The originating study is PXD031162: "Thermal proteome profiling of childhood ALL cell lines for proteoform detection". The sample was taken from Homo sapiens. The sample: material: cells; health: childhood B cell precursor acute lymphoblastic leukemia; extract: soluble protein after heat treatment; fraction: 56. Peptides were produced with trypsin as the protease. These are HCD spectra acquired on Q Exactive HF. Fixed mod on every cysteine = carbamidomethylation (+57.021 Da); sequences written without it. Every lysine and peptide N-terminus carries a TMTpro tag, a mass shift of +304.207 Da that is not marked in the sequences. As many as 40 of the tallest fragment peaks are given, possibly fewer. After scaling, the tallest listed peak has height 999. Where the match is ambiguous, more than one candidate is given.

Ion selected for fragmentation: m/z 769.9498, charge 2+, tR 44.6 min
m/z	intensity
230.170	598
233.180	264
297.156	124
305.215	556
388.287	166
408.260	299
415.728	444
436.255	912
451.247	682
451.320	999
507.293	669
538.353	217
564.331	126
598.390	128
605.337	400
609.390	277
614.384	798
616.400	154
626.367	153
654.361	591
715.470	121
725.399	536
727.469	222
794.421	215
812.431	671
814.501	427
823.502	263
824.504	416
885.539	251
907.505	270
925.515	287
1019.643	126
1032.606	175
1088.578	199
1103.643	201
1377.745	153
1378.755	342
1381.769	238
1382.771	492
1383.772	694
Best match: MAFASIYK - 0.99
Modifications: only the fixed ones
Formula: C60[13C]14H117N11[15N]4O17S
Explained intensity: 57%
Cleavages seen: 7 of 7
Protein: Transketolase (TKT, P29401)
Protein's organism: Homo sapiens
Neutral mass: 1537.885 Da
Cleavage: one end was not made by the enzyme
Ions assigned: y1 = 451.320, b1 = 436.255, y2 = 614.384, b5 = 812.431, b2 = 507.293, b3 = 654.361, whole tag = 305.215, b4 = 725.399, y4 = 814.501, a1 = 408.260, b6 = 925.515, b6-H2O = 907.505, y5 = 885.539, y3 = 727.469, b5-H2O = 794.421, y7 = 1103.643, b7 = 1088.578, y6 = 1032.606, a3 = 626.367